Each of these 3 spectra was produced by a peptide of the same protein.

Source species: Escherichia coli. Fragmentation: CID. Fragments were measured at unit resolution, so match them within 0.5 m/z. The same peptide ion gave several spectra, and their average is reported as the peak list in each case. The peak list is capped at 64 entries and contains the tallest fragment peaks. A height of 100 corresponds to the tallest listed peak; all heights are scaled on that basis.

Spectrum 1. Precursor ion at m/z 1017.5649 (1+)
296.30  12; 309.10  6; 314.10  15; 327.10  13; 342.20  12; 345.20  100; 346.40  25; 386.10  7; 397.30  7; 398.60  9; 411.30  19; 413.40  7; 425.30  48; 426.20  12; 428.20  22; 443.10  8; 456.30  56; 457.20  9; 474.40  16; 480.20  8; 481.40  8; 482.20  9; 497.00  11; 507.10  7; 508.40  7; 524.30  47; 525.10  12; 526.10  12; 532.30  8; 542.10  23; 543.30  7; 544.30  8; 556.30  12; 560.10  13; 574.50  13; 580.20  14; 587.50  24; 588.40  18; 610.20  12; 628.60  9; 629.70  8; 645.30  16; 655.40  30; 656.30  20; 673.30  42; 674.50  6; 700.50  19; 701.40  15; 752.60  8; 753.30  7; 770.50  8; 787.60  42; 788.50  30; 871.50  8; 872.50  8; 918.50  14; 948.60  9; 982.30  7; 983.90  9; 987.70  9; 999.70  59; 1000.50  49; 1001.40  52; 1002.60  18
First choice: VMSLLEPTK [0.99]
Ion assignments: 345.20 [y3 +PTK], 474.40 [y4 +E], 587.50 [y5 +L], 700.50 [y6 +L], 787.60 [y7 +S], 918.50 [y8 +M], 544.30 [b5], 673.30 [b6 +E], 770.50 [b7 +P], 456.30 [y4-H2O], 413.40 [b4-H2O], 655.40 [b6-H2O], 999.70 [precursor-H2O], 457.20 [y4-H2O+i]

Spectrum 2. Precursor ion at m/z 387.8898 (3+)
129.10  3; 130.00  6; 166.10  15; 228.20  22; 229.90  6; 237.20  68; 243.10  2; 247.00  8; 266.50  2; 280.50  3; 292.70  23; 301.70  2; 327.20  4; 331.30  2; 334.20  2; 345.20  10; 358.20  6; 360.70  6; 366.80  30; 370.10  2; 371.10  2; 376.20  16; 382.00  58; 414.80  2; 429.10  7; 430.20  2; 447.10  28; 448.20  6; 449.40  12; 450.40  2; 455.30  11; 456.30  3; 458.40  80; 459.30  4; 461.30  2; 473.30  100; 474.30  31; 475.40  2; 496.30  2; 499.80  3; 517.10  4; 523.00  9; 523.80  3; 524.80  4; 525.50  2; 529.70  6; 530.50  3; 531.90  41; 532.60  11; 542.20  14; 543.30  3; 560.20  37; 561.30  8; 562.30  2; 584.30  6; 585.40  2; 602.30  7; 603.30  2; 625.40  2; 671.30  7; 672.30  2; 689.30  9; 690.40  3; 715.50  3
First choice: VM(ox)SLLEPTKK [0.99]
Ion assignments: 376.20 [y3 +TKK], 473.30 [y4 +P], 237.20 [y4^2], 602.30 [y5 +E], 301.70 [y5^2], 715.50 [y6 +L], 414.80 [y7^2 +L], 458.40 [y8^2 +S], 531.90 [y9^2 +M(ox)], 247.00 [b2 +VM(ox)], 447.10 [b4 +SL], 560.20 [b5 +L], 689.30 [b6 +E], 345.20 [b6^2], 130.00 [y1-NH3], 455.30 [y4-H2O], 584.30 [y5-H2O], 292.70 [y5-H2O^2], 449.40 [y8-H2O^2], 671.30 [b6-H2O], 382.00 [precursor-H2O^3], 448.20 [b4+i], 474.30 [y4+i], 561.30 [b5+i], 585.40 [y5-H2O+i], 603.30 [y5+i], 672.30 [b6-H2O+i], 690.40 [b6+i]

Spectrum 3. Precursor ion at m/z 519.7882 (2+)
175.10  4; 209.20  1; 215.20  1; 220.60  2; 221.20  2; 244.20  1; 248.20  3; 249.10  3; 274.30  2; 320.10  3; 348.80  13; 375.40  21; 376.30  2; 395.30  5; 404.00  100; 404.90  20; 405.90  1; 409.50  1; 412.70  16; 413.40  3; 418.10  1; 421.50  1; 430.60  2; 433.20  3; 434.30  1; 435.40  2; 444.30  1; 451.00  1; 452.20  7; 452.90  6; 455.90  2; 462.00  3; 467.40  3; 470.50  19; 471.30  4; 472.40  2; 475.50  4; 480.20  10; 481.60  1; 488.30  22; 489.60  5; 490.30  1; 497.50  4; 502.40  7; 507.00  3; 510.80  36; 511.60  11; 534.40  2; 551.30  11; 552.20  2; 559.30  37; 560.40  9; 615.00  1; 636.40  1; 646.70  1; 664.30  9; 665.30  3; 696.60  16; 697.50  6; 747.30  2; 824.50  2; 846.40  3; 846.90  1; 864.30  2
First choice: VDQHAITVR [0.99]
Ion assignments: 175.10 [y1 +R], 375.40 [y3 +TV], 488.30 [y4 +I], 559.30 [y5 +A], 348.80 [y6^2 +H], 824.50 [y7 +Q], 412.70 [y7^2], 470.50 [y8^2 +D], 480.20 [b4], 551.30 [b5 +A], 664.30 [b6 +I], 864.30 [b8 +TV], 404.00 [y7-H2O^2], 846.40 [b8-H2O], 452.20 [a4], 510.80 [precursor-H2O^2], 376.30 [y3+i], 552.20 [b5+i], 560.40 [y5+i], 665.30 [b6+i]

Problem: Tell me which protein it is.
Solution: Tryptophan--tRNA ligase (trpS, P00954).

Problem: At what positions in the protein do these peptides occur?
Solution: VDQHAITVR (42-50), VMSLLEPTK (186-194), VMSLLEPTKK (186-195).

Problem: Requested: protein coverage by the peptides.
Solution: 19 of its 334 residues (6%).